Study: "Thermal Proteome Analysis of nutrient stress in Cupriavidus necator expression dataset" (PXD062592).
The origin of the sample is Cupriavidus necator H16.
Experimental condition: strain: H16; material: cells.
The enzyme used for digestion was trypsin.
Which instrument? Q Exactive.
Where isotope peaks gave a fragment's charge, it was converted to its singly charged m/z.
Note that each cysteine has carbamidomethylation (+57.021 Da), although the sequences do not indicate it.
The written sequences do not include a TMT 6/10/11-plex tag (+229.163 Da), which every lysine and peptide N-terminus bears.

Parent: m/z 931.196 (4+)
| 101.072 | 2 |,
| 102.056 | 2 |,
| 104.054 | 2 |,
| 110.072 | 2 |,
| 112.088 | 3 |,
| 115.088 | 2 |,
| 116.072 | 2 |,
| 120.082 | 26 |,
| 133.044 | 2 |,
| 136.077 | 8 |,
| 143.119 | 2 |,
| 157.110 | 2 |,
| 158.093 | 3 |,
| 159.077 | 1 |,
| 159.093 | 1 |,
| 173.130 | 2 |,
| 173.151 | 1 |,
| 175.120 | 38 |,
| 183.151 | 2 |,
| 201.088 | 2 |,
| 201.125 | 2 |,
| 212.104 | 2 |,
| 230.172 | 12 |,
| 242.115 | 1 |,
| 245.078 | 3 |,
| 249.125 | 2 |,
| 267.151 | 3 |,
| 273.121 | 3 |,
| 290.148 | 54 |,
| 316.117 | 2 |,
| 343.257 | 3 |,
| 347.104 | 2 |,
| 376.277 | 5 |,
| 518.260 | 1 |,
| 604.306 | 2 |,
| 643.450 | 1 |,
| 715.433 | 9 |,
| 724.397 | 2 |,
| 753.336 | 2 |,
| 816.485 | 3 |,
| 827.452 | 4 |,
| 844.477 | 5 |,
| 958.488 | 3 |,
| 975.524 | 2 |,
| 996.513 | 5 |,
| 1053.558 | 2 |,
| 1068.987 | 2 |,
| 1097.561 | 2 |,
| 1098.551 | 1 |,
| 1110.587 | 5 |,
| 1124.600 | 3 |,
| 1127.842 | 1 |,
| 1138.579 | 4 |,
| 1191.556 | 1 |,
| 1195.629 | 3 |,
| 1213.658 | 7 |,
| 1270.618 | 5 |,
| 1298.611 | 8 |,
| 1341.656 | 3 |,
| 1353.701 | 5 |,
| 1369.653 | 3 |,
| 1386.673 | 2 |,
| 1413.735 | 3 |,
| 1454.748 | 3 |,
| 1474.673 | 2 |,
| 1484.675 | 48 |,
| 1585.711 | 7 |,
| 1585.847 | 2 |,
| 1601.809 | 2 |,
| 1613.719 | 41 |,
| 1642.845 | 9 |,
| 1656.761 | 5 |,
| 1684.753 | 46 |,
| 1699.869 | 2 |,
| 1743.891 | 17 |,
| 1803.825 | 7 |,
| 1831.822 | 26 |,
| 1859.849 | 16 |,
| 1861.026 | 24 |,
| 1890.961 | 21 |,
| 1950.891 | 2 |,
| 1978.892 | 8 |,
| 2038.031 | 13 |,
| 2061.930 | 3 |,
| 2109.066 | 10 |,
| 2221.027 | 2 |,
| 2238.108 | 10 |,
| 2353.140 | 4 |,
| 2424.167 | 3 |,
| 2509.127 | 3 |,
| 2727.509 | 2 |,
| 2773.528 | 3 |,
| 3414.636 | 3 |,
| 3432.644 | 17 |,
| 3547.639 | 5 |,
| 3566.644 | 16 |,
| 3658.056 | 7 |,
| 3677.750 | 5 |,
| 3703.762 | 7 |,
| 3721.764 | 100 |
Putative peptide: ITRDEMYCADEAFFTGTAAEVTPIRELDDR (99%)
Modified residues: only the fixed ones; Elemental formula: C157[13C]4H250N41[15N]O55S2; Calculated monoisotopic mass: 3720.7603 Da; Matched intensity: 81%; Backbone bonds with an ion: 19 of 29; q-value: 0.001; Organism: Cupriavidus necator
Annotation:
102.056 immonium E
104.054 immonium M
112.088 immonium R-NH3
120.082 immonium F
133.044 immonium C(cam)
136.077 immonium Y
157.110 y1-H2O
158.093 y1-NH3
159.077 TG internal
173.130 VT-CO internal
175.120 y1
201.088 EA internal
201.125 VT internal
230.172 cleaved tag
245.078 DE internal
249.125 FT internal
273.121 y2-NH3
290.148 y2
316.117 ADE internal
343.257 b1
347.104 CAD internal
518.260 y4
715.433 b4
724.397 PIRELD internal
816.485 a5
827.452 b5-NH3
844.477 b5
958.488 b6-NH3
975.524 b6
996.513 y8-NH3
1068.987 b16^2
1097.561 y9-NH3
1110.587 a7
1138.579 b7
1213.658 y10
1270.618 a8
1298.611 b8
1341.656 a9
1369.653 b9
1413.735 y12
1484.675 b10
1613.719 b11
1642.845 y15
1656.761 a12
1684.753 b12
1743.891 y16
1803.825 a13
1831.822 b13
1890.961 y17
1950.891 a14
1978.892 b14
2038.031 y18
2061.930 b15-H2O
2109.066 y19
2238.108 y20
2353.140 y21
2424.167 y22
2509.127 b20
3414.636 b28-H2O
3432.644 b28
3547.639 b29
3721.764 p